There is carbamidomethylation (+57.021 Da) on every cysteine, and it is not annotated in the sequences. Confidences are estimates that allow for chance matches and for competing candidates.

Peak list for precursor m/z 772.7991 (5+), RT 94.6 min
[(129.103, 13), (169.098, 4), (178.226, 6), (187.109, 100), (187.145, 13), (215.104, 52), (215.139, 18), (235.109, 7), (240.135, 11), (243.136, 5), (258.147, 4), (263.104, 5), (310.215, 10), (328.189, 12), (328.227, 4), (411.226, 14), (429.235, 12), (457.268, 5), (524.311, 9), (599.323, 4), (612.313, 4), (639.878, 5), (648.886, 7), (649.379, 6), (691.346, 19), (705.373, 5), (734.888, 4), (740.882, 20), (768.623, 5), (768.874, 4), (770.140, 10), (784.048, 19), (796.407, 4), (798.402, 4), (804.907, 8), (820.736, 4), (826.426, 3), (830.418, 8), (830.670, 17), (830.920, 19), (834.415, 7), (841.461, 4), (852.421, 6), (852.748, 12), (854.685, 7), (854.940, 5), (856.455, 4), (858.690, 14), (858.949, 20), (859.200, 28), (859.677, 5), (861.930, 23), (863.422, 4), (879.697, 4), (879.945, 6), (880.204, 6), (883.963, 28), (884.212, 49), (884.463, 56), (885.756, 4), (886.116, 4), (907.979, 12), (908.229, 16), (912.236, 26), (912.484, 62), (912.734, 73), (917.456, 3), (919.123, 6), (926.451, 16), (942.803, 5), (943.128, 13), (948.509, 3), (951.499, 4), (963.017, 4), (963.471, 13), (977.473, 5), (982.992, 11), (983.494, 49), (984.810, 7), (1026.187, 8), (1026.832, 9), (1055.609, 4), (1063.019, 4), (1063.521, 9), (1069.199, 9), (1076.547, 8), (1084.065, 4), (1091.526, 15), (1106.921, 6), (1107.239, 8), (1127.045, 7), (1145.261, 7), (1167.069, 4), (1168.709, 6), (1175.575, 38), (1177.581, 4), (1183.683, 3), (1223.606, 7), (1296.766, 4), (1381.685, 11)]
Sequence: DVLTIIEKPTGSKQPAGCLENQVSAFLEEICREK (0.99)
Modified residues: only the fixed ones
Elemental formula: C166H275N45O56S2
Ions assigned: a2 at 187.109; b2 at 215.104; y26^3 at 983.494; y20^2 at 1175.575; y14^2 at 861.930; y12^2 at 740.882; y11^2 at 691.346; y20^3 at 784.048; int. LT at 215.139; y15^2 at 926.451; y18^2 at 1091.526; b4-18 at 411.226; int. LT-28 at 187.145; y7 at 963.471; y1-18 at 129.103; b3 at 328.189; b4 at 429.235; y11 at 1381.685; y16^2 at 982.992; int. LTI-18 at 310.215; y17^2 M+1 at 1063.521; y28^3 at 1069.199; b5-18 at 524.311; y13^2 at 804.907; y8 at 1076.547; y27^3 at 1026.187; y19^2 at 1127.045; y9 at 1223.606; y6 at 834.415; int. TIIE at 457.268; y5 at 705.373; int. IE at 243.136; y13-17^2 at 796.407; y2-18 at 258.147; y9^2 at 612.313; y17^2 at 1063.019; y20-17^2 at 1167.069; int. LTI at 328.227; int. PA at 169.098; b18^2 at 948.509; y24^3 at 917.456

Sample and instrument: Proteolytic enzyme: trypsin. Spectra were acquired by HCD fragmentation; the instrument was Orbitrap Fusion Lumos.